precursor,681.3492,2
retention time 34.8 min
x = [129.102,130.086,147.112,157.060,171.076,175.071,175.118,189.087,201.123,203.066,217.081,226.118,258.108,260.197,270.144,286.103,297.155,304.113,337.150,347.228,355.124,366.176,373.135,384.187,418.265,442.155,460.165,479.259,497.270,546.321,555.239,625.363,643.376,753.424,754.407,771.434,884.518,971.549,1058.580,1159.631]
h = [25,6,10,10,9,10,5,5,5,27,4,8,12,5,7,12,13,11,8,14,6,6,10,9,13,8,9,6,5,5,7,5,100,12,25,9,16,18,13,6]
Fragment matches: 147.112 is y1 +K; 260.197 is y2 +L; 347.228 is y3 +S; 418.265 is y4 +A; 546.321 is y5 +Q; 643.376 is y6 +P; 771.434 is y7 +Q; 884.518 is y8 +L; 971.549 is y9 +S; 1058.580 is y10 +S; 1159.631 is y11 +T; 203.066 is b2 +SD; 304.113 is b3 +T; 129.102 is y1-H2O; 130.086 is y1-NH3; 625.363 is y6-H2O; 753.424 is y7-H2O; 754.407 is y7-NH3; 286.103 is b3-H2O; 373.135 is b4-H2O; 460.165 is b5-H2O; 175.071 is a2; 171.076 is internal TS-H2O; 189.087 is internal TS; 201.123 is internal SL; 217.081 is internal DT; 226.118 is internal QP; 297.155 is internal PQA; 384.187 is internal PQAS; 497.270 is internal PQASL
Proposed peptides:
  SDTSSLQPQASLK | confident
Elemental formula: C56H96N16O23
Monoisotopic mass: 1360.6834 Da
Precursor error: +0.3 ppm
Explained intensity: 85%
Source protein: RNA polymerase II-associated protein 3 (RPAP3, Q9H6T3)
Position in protein: 503-515
Measured neutral mass: 1360.684 Da

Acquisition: Sample species: Homo sapiens. Experimental condition: clinical group: histologically normal; time: adult; material: B cells; extract: basic reversed-phase peptide fractionation; method: basic reversed-phase fractionation, LTQ Orbitrap Elite; fraction: 21. MS/MS fragmentation: HCD.